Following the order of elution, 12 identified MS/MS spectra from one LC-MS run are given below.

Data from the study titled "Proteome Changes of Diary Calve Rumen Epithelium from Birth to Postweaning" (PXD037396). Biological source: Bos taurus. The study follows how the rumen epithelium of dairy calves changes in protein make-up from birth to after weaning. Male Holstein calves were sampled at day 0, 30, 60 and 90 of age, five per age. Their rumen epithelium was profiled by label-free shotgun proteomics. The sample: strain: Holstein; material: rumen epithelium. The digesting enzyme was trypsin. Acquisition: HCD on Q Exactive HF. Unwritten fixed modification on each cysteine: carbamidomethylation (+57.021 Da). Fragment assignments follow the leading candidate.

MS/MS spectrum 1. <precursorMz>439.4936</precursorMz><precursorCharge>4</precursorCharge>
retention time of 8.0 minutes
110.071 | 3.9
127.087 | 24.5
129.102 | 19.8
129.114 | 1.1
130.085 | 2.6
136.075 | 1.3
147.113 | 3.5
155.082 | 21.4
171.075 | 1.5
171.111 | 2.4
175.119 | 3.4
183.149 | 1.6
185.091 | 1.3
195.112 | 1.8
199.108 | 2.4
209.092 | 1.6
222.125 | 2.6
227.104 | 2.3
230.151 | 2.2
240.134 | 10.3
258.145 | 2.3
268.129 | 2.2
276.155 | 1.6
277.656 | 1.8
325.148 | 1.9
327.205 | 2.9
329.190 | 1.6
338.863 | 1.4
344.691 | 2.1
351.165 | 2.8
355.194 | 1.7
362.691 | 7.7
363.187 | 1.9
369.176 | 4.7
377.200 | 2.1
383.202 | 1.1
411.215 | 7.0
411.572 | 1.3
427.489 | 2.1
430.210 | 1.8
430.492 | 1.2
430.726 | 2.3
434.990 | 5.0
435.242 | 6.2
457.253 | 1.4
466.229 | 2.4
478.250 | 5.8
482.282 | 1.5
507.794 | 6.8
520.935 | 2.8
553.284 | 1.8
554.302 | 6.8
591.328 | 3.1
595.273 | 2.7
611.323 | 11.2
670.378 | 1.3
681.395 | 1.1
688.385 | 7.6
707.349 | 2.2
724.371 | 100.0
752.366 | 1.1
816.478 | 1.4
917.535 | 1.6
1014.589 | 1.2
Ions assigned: 147.113 = y1 +K, 276.155 = y2 +E, 377.200 = y3 +T, 478.250 = y4 +T, 591.328 = y5 +L, 688.385 = y6 +P, 344.691 = y6^2, 816.478 = y7 +K, 917.535 = y8 +T, 1014.589 = y9 +P, 507.794 = y9^2, 338.863 = y9^3, 258.145 = b2 +EK, 129.102 = y1-18, 130.085 = y1-17, 670.378 = y6-18, 240.134 = b2-18, 369.176 = b3-18, 185.091 = b3-18^2, 466.229 = b4-18, 595.273 = b5-18, 230.151 = a2, 434.990 = precursor-18^4, 435.242 = precursor-17^4, 355.194 = int KEP, 681.395 = int PEKPTK
Call: EKEPEKPTKPLTTEK [0.99]
Error: -0.5 ppm
Bonds covered: 10 of 14
Source protein: Small ArfGAP 1 (SMAP1, A0AAA9SVU7)
Position in protein: 200-214

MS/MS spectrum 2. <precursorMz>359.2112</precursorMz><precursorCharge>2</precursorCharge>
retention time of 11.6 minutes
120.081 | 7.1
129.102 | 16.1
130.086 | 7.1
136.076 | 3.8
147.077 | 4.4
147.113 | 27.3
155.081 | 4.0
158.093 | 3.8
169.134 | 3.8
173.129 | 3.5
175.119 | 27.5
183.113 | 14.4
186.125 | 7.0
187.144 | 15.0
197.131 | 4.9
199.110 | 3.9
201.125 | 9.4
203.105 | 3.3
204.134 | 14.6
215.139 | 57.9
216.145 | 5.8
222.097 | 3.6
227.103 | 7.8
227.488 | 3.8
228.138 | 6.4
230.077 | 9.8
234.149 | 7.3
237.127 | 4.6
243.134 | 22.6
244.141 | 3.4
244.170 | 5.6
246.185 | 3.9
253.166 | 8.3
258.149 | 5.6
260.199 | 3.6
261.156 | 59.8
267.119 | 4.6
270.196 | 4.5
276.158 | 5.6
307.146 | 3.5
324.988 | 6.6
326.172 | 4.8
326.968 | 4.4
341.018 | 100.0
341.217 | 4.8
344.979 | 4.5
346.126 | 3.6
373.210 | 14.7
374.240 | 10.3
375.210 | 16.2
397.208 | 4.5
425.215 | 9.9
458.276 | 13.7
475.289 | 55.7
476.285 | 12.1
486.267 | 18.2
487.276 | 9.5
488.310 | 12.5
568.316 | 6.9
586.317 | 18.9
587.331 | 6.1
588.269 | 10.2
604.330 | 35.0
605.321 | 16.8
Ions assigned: 147.113 = y1 +K, 204.134 = y2 +G, 261.156 = y3 +G, 374.240 = y4 +I, 475.289 = y5 +T, 604.330 = y6 +E, 243.134 = b2 +LE, 129.102 = y1-18, 130.086 = y1-17, 186.125 = y2-18, 586.317 = y6-18, 326.172 = b3-18, 215.139 = a2, 216.145 = a2 13C
Call: LETIGGK [0.99]
Error: +1.4 ppm
Bonds covered: 6 of 6

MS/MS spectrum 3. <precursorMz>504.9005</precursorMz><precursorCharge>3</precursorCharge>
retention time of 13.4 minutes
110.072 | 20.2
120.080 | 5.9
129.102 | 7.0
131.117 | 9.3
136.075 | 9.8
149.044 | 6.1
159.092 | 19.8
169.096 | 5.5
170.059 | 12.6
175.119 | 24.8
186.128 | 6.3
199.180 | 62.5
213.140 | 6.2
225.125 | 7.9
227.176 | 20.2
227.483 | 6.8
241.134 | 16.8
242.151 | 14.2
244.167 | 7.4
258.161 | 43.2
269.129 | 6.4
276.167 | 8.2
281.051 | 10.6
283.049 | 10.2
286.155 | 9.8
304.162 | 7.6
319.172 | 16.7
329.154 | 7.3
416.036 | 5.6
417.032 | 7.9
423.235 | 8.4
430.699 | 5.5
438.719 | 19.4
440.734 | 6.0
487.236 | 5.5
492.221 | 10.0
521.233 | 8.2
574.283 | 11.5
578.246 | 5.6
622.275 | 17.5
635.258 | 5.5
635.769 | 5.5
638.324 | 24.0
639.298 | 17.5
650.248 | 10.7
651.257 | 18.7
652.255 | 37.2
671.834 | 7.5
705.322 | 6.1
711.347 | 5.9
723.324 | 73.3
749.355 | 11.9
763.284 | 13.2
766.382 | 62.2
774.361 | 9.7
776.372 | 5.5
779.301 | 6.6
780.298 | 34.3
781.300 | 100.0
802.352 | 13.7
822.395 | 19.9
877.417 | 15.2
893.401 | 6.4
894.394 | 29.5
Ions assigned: 244.167 = y2 +PK, 574.283 = y5 +SEN, 711.347 = y6 +H, 329.154 = b3 +RGD, 492.221 = b4 +Y, 639.298 = b5 +F, 802.352 = b6 +Y, 578.246 = b9^2 +HSE, 635.258 = b10^2 +N, 129.102 = y1-18, 774.361 = a6, 110.072 = H immonium, 120.080 = F immonium, 136.075 = Y immonium
Call: RGDYFYHSENPK [0.90]
Error: +0.2 ppm
Bonds covered: 7 of 11
Source protein: Transmembrane protein 43 (TMEM43, A0AAA9S182)
Position in protein: 263-274

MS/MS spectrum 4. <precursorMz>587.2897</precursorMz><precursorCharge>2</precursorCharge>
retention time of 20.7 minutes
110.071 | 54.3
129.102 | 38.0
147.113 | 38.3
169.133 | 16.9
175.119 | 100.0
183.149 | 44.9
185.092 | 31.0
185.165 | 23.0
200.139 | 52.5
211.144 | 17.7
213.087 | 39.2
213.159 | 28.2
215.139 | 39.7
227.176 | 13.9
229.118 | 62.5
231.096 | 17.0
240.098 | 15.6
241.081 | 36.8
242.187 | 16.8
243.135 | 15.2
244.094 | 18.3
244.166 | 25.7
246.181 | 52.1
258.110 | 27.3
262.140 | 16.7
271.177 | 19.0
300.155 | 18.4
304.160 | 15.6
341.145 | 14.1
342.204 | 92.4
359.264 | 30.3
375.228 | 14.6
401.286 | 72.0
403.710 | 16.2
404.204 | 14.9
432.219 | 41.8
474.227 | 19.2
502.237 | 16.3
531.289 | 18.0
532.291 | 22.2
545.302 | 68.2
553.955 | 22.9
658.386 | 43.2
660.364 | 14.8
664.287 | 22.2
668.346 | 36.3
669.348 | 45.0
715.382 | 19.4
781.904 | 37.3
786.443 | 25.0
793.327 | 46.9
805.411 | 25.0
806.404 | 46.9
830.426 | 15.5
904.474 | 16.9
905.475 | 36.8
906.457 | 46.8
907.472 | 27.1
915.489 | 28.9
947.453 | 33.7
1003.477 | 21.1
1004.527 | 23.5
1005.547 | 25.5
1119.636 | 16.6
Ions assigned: 175.119 = y1 +R, 304.160 = y2 +E, 432.219 = y3 +Q, 545.302 = y4 +L, 658.386 = y5 +L, 786.443 = y6 +Q, 915.489 = y7 +E, 241.081 = b2-18, 231.096 = a2
Call: EEEQLLQER [0.99]
Error: -2.1 ppm
Bonds covered: 7 of 8
Source protein: Trichohyalin (TCHH, A0A3Q1LZM5)

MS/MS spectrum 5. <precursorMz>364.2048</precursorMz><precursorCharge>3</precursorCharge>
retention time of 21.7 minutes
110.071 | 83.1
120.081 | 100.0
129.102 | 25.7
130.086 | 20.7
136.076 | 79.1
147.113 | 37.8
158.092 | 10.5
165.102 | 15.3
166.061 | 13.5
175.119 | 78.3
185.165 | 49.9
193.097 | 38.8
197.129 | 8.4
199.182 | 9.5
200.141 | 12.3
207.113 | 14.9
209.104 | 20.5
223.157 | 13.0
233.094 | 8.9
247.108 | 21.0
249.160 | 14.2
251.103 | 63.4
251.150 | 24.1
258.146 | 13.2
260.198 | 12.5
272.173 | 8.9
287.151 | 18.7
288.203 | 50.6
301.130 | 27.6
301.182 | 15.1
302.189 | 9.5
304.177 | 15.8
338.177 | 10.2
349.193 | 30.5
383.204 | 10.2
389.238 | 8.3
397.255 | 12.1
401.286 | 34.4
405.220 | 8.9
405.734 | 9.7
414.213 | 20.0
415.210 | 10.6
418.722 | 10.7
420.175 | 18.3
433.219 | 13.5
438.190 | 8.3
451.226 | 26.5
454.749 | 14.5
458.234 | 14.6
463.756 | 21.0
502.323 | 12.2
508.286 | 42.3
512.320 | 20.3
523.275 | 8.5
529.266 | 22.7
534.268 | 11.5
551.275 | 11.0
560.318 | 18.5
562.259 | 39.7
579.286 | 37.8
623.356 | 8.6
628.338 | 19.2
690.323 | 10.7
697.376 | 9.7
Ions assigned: 175.119 = y1 +R, 288.203 = y2 +L, 401.286 = y3 +L, 304.177 = b2 +FR, 433.219 = b3 +E, 562.259 = b4 +E, 690.323 = b5 +Q, 158.092 = y1-17, 512.320 = y4-17, 463.756 = y7-17^2, 287.151 = b2-17, 415.210 = b3-18, 405.220 = a3, 534.268 = a4, 120.081 = F immonium
Call: FREEQLLR [0.99]
Error: -0.5 ppm
Bonds covered: 6 of 7
Source protein: Trichohyalin (TCHH, A0A3Q1LZM5)
Position in protein: 829-836

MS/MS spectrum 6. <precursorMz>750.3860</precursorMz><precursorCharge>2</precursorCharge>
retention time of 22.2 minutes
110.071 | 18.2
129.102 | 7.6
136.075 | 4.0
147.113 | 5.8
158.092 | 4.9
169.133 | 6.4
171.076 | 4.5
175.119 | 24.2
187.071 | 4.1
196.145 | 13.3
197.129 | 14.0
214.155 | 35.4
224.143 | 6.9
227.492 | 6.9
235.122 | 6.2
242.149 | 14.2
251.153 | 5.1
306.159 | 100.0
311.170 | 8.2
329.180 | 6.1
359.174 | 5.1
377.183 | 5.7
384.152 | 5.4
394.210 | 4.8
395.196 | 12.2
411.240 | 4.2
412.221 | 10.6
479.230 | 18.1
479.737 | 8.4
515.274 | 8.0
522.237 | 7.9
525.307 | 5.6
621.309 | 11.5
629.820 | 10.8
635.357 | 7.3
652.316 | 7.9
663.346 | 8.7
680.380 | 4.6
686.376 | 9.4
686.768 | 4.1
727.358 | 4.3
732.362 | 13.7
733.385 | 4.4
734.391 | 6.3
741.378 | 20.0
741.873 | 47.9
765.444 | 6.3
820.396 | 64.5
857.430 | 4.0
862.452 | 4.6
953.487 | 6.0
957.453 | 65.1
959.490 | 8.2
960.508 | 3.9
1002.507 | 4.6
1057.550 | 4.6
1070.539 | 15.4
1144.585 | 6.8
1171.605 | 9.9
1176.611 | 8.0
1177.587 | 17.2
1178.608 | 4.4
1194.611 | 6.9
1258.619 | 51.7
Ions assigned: 175.119 = y1 +R, 306.159 = y2 +M, 522.237 = y4 +TD, 621.309 = y5 +V, 820.396 = y7 +AQ, 957.453 = y8 +H, 479.230 = y8^2, 1070.539 = y9 +L, 1171.605 = y10 +T, 1258.619 = y11 +S, 629.820 = y11^2, 242.149 = b2 +QI, 329.180 = b3 +S, 680.380 = b6 +TLH, 1194.611 = b11, 158.092 = y1-17, 224.143 = b2-18, 311.170 = b3-18, 412.221 = b4-18, 525.307 = b5-18, 663.346 = b6-17, 733.385 = b7-18, 734.391 = b7-17, 862.452 = b8-17, 960.508 = b9-18, 1176.611 = b11-18, 1177.587 = b11-17, 214.155 = a2, 741.378 = precursor-18^2, 741.873 = precursor-17^2, 110.071 = H immonium
Call: QISTLHAQVTDMR [0.99]
Error: +0.8 ppm
Bonds covered: 9 of 12

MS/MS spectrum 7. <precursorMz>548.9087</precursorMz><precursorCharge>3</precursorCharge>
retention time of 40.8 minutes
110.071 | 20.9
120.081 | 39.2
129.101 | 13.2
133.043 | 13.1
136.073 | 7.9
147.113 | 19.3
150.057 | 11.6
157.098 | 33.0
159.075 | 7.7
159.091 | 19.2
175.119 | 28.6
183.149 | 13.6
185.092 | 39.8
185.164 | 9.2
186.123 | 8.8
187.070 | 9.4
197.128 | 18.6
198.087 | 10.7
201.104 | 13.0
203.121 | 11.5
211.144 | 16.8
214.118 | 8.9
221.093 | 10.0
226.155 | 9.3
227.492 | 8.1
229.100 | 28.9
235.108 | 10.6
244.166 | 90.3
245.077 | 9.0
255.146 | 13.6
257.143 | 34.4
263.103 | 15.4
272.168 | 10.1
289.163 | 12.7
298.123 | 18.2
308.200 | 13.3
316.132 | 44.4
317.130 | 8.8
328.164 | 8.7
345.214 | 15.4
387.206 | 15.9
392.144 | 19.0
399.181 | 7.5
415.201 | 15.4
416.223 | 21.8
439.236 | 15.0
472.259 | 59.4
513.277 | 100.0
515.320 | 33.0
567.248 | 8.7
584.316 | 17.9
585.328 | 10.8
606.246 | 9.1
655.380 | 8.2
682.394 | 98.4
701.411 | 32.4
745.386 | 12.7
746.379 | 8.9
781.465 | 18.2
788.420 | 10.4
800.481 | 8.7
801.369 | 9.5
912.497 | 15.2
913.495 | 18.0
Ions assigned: 175.119 = y1 +R, 272.168 = y2 +P, 416.223 = y4 +GS, 513.277 = y5 +P, 257.143 = y5^2, 584.316 = y6 +A, 801.369 = y8 +GC, 263.103 = b2 +FD, 392.144 = b3 +E, 255.146 = y2-17, 235.108 = a2, 120.081 = F immonium, 133.043 = C(cam) immonium
Call: FDEFFSAGCAPGSPR [0.99]
Error: +0.3 ppm
Bonds covered: 8 of 14
Source protein: Serotransferrin (TF, Q29443)
Position in protein: 499-513
Probably co-isolated: SPMVPLPMPK [z=2] - 147.113 = y1, 185.092 = b2, 244.166 = y2, 316.132 = b3, 415.201 = b4, 472.259 = y4, 682.394 = y6, 781.465 = y7

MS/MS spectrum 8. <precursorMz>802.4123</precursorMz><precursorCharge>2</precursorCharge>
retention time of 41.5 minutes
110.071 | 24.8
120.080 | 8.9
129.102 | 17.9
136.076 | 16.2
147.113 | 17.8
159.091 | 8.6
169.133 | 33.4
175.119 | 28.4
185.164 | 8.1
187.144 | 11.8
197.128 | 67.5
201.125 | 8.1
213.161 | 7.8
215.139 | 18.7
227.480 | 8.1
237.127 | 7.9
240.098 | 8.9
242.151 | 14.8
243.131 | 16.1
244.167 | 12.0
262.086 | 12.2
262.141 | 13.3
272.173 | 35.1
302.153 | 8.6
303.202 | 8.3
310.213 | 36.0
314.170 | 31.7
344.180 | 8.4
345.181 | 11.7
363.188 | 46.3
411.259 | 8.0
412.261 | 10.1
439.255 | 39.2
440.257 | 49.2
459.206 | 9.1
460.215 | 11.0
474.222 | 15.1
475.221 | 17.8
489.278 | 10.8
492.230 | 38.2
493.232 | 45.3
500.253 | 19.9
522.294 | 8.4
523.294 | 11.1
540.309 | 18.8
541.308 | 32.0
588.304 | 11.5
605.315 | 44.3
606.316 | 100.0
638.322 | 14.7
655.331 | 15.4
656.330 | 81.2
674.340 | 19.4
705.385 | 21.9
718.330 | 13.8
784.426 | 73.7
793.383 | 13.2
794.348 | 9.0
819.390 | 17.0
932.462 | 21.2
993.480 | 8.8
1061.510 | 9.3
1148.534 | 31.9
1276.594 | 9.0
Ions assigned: 175.119 = y1 +R, 718.330 = y6, 819.390 = y7 +T, 932.462 = y8 +L, 1061.510 = y9 +E, 1148.534 = y10 +S, 1276.594 = y11 +Q, 215.139 = b2 +LT, 197.128 = b2-18, 310.213 = b3-18, 439.255 = b4-17, 655.331 = b6-17, 187.144 = a2, 344.180 = int ELT
Call: LTLQSELTGDELER [0.99]
Error: -0.0 ppm
Bonds covered: 8 of 13
Source protein: Tuftelin (TUFT1, P27628)
Position in protein: 28-41

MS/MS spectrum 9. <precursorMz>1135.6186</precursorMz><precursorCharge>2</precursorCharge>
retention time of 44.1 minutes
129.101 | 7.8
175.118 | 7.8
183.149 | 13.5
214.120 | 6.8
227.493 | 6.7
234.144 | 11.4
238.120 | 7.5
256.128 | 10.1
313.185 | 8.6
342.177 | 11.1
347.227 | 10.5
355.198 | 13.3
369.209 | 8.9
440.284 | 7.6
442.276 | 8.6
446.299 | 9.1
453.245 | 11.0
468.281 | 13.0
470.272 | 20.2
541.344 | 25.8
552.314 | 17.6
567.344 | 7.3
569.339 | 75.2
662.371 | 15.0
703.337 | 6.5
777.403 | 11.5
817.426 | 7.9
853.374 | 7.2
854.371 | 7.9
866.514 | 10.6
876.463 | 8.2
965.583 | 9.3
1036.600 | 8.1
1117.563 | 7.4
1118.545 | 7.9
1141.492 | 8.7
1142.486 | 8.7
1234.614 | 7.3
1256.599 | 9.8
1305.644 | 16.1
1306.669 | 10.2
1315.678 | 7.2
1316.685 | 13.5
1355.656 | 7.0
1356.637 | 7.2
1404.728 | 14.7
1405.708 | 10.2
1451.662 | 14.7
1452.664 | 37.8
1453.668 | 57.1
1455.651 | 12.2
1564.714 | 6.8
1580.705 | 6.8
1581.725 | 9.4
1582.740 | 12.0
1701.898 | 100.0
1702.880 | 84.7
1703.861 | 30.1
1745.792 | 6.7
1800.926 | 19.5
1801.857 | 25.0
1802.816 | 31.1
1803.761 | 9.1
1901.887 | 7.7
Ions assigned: 234.144 = y2 +SK, 347.227 = y3 +L, 446.299 = y4 +V, 662.371 = y6 +TD, 777.403 = y7 +D, 876.463 = y8 +V, 1234.614 = y12, 1305.644 = y13 +A, 1404.728 = y14 +V, 1701.898 = y17 +PTV, 1800.926 = y18 +V, 470.272 = b4, 569.339 = b5 +V, 866.514 = b8 +PTV, 965.583 = b9 +V, 1036.600 = b10 +A, 129.101 = y1-18, 453.245 = b4-17, 552.314 = b5-17, 442.276 = a4, 541.344 = a5, 313.185 = int NVV, 342.177 = int QNV, 468.281 = int PTVVA
Call: KQNVVPTVVAVGSDVDTDVLSK [0.99]
Error: +2.7 ppm
Bonds covered: 11 of 21
Source protein: Collagen alpha-2(VI) chain (COL6A2, A0AAA9TXG2)
Position in protein: 974-995

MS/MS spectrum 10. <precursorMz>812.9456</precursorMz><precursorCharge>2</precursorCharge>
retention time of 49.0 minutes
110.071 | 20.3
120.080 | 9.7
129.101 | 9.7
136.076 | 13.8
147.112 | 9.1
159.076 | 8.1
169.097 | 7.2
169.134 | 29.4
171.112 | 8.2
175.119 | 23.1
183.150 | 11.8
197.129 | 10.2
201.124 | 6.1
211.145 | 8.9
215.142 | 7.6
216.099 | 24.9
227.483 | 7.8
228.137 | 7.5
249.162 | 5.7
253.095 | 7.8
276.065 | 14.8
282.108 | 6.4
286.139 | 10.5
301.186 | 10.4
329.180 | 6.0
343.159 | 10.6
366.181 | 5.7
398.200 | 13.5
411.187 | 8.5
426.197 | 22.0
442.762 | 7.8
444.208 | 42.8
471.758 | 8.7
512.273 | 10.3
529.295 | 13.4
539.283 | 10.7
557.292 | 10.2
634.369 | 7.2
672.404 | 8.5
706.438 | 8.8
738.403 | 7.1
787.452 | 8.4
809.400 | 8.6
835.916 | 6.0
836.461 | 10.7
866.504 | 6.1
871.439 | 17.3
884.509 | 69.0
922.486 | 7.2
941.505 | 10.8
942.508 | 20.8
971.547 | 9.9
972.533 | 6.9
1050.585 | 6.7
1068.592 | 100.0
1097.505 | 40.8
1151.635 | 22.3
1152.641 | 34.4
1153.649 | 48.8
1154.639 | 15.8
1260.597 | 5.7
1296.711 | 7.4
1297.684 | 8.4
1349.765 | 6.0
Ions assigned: 147.112 = y1 +K, 787.452 = y7, 884.509 = y8 +P, 442.762 = y8^2, 971.547 = y9 +S, 1068.592 = y10 +P, 1296.711 = y12 +DL, 159.076 = b2 +TG, 216.099 = b3 +G, 329.180 = b4 +L, 444.208 = b5 +D, 557.292 = b6 +L, 129.101 = y1-18, 672.404 = y6-18, 866.504 = y8-18, 1050.585 = y10-18, 426.197 = b5-18, 539.283 = b6-18, 301.186 = a4, 529.295 = a6, 286.139 = int GLD, 343.159 = int GGLD, 411.187 = int PPTD
Call: TGGLDLPSPPTDTLLK [0.99]
Error: +2.9 ppm
Bonds covered: 9 of 15
Source protein: Procollagen C-endopeptidase enhancer (PCOLCE, A0AAA9S0R0)
Position in protein: 401-416

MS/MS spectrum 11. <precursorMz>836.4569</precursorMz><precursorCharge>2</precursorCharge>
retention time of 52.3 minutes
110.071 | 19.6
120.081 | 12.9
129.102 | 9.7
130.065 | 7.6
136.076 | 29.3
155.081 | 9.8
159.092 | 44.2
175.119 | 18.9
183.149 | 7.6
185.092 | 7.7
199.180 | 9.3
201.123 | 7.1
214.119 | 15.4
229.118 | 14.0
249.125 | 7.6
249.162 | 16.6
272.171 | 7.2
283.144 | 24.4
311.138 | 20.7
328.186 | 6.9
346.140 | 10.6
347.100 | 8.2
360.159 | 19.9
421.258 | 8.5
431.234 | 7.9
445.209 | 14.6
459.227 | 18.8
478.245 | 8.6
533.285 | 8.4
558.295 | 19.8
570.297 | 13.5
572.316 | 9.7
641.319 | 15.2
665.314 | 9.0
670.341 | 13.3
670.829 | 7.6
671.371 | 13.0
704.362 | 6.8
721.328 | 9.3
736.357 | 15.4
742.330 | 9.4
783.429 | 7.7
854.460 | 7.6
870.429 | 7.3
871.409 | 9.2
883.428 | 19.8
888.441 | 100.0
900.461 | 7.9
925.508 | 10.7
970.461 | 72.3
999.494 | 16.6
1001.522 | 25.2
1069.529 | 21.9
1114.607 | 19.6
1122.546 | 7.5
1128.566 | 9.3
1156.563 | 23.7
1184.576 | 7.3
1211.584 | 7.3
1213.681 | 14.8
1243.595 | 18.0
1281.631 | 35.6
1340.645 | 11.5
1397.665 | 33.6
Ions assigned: 704.362 = y7, 888.441 = y9 +PS, 1001.522 = y10 +L, 1114.607 = y11 +L, 1213.681 = y12 +V, 229.118 = b2 +LD, 360.159 = b3 +M, 459.227 = b4 +V, 558.295 = b5 +V, 129.102 = y1-18, 870.429 = y9-18, 871.409 = y9-17, 201.123 = a2, 431.234 = a4, 346.140 = int DMV, 445.209 = int DMVV
Call: LDMVVLLPSGSADNLK [0.90]
Error: +4.7 ppm
Bonds covered: 7 of 15
Source protein: Serpin family B member 12 (SERPINB12, E1BDF5)
Position in protein: 272-287
Probably co-isolated: LYGPSSVSFAEDFVR [z=2] - 175.119 = y1, 421.258 = y3, 736.357 = y6, 883.428 = y7, 970.461 = y8, 1069.529 = y9, 1156.563 = y10, 1243.595 = y11, 1340.645 = y12, 1397.665 = y13

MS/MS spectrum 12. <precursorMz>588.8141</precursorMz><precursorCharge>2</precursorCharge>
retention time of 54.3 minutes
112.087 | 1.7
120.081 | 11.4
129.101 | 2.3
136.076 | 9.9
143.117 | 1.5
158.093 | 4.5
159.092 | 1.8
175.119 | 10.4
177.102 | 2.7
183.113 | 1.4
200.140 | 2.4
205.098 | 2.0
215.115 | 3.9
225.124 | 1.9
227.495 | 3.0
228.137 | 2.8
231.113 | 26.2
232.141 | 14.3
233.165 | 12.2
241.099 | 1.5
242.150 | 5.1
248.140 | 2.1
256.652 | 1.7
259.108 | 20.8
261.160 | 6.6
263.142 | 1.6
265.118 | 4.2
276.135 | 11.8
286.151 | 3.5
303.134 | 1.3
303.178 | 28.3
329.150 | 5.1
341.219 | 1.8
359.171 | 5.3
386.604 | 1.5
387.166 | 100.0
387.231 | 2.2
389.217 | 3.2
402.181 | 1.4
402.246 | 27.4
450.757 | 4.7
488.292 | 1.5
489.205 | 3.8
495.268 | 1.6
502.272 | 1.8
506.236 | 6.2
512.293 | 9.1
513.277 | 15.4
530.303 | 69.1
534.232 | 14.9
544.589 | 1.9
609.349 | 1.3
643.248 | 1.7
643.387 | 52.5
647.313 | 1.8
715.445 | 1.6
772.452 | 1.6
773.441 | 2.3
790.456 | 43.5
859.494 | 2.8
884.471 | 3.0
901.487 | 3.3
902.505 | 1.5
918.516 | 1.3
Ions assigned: 175.119 = y1 +R, 232.141 = y2 +G, 303.178 = y3 +A, 402.246 = y4 +V, 530.303 = y5 +Q, 643.387 = y6 +I, 790.456 = y7 +F, 918.516 = y8 +Q, 259.108 = b2 +(-17.03)-QF, 387.166 = b3 +Q, 534.232 = b4 +F, 647.313 = b5 +I, 158.093 = y1-17, 215.115 = y2-17, 286.151 = y3-17, 513.277 = y5-17, 901.487 = y8-17, 241.099 = b2-18, 231.113 = a2, 359.171 = a3, 506.236 = a4, 233.165 = int FI-28, 242.150 = int IQ, 248.140 = int FQ-28, 261.160 = int FI, 276.135 = int FQ, 341.219 = int IQV, 389.217 = int QFI, 112.087 = R-17 immonium, 120.081 = F immonium
Call: (-17.03)-QFQFIQVAGR [0.99]
Error: +4.2 ppm
Bonds covered: 8 of 9
Source protein: Lactadherin (MFGE8, Q95114)
Position in protein: 207-216